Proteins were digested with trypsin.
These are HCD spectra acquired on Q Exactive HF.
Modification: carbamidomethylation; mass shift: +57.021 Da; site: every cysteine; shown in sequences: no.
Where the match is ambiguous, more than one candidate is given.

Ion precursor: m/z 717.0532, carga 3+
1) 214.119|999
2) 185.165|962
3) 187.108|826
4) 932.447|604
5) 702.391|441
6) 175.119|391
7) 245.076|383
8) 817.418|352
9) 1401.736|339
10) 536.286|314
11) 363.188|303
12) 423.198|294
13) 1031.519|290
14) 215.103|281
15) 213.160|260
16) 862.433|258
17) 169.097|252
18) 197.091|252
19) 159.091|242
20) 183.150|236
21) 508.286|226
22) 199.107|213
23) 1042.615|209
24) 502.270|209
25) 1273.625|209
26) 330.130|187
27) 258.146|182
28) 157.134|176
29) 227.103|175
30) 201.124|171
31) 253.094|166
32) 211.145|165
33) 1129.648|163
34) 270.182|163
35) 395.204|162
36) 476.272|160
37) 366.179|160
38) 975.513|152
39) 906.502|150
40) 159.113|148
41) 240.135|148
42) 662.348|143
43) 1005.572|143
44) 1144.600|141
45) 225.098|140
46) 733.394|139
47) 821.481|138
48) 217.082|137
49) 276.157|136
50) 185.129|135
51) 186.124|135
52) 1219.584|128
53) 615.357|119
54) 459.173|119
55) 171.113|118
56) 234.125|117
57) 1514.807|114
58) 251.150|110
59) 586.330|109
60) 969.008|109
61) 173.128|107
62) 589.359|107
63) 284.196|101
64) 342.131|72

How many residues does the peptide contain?
The peptide is 19 residues long.

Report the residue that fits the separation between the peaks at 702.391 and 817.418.
The observed gap, 115.027, agrees with the residue mass of aspartate (D), 115.027.

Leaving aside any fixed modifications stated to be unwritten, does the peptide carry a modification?
No, none.

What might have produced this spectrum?
VIGIDHIKELVDDSINNVR, high

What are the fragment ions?
175.12 is y1, 185.17 is a2, 213.16 is b2, 270.18 is b3, 284.20 is int(IGI), 330.13 is int(VDD), 366.18 is int(IDH), 423.20 is int(GIDH), 502.27 is y4, 508.29 is int(HIKE), 615.36 is y5, 702.39 is y6, 817.42 is y7, 932.45 is y8, 969.01 is y17^2, 1005.57 is b9, 1031.52 is y9, 1144.60 is y10, 1401.74 is y12, 1514.81 is y13

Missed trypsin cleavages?
1 in total, after K8.

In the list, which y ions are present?
y1, y4, y5, y6, y7, y8, y9, y10, y12, y13 and y17.

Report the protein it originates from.
Protein-L-isoaspartate(D-aspartate) O-methyltransferase (PCMT1, A0ABI7XJ35), residues 164 to 182.